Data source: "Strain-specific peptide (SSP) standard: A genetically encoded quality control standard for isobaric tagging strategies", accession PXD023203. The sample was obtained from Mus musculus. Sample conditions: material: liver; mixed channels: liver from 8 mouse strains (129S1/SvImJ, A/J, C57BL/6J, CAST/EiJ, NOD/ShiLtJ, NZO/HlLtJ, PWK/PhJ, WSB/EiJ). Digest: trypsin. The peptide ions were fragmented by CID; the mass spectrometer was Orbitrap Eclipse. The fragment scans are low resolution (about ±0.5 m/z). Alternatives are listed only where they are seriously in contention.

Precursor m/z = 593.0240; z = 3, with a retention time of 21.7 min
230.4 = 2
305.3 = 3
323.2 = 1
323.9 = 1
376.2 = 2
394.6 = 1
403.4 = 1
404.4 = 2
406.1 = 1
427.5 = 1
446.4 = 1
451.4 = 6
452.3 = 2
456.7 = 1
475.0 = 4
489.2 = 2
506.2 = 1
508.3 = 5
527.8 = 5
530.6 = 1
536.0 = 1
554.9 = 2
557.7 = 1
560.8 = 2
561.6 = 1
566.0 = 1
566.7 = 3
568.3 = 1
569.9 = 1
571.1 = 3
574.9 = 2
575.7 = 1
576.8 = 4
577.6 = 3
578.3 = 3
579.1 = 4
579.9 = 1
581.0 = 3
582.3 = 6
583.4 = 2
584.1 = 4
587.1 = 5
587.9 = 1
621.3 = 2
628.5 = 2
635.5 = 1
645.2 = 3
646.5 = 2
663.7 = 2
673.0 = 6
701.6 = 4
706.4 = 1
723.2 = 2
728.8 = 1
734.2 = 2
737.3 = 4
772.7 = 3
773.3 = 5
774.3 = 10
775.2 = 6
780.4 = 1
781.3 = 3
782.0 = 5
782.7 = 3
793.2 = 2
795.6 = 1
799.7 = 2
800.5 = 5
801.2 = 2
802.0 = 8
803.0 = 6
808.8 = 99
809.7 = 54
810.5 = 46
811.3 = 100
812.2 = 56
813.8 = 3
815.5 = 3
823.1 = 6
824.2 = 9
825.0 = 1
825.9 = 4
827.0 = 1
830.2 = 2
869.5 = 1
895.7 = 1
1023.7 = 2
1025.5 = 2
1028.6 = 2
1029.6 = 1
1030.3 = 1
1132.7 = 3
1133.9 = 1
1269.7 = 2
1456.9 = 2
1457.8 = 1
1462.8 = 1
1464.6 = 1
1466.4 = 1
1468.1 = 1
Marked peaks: 451.4 is y1 +K(tmtpro) | 508.3 is y2 +G | 475.0 is y7++ | 1132.7 is y9 +PS | 701.6 is y11++ +LR | 376.2 is b1 +(tmtpro)-A | 489.2 is b2 +L | 527.8 is b8++ | 578.3 is y3-NH3 | 628.5 is b3-NH3 | 452.3 is y1 M+1
Peptide: (tmtpro)-ALRPSGPAQSGK(tmtpro)
Match confidence: 98%
Molecular formula: C65[13C]14H135N19[15N]4O22
Calculated monoisotopic mass: 1776.0503 Da
Precursor mass error: -0.1 ppm
Matched intensity: 7%
Bonds covered: 7 of 11
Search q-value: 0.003
From protein: Phosphopantothenate--cysteine ligase (Ppcs, Q8VDG5)
Location: 104-115
Species: Mus musculus
Measured neutral mass: 1776.050 Da
Termini: one end was not made by the enzyme